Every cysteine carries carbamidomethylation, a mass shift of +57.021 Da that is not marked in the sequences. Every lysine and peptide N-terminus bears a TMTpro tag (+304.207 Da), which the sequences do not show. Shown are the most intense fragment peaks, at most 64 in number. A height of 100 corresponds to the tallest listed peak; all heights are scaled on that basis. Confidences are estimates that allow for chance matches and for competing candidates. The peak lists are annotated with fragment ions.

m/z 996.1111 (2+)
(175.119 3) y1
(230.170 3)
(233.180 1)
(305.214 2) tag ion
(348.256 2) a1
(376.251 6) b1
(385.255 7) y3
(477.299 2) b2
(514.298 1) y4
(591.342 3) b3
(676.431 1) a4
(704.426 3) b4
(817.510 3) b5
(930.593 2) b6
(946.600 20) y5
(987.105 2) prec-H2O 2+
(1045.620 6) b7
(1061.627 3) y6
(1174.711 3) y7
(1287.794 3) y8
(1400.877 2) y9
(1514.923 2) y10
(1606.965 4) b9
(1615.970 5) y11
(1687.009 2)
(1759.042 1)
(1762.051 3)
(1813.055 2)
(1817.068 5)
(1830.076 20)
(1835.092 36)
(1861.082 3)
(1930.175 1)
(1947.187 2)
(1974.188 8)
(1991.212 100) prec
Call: ATNLLLDKEPLR (confident, 99%)
Calculated mass: 1990.2072 Da
Mass error: +0.2 ppm
Protein: Peroxiredoxin-5 (PRDX5, A0A9F2R2Y3)
Position in protein: 108-119
Organism: Python bivittatus
Order not fixed by the main ion series: P10-L11

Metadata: The biological material was derived from Python bivittatus. The protease here was trypsin. Data were collected on Q Exactive HF-X. Note that fragments of known charge are reported as if singly charged.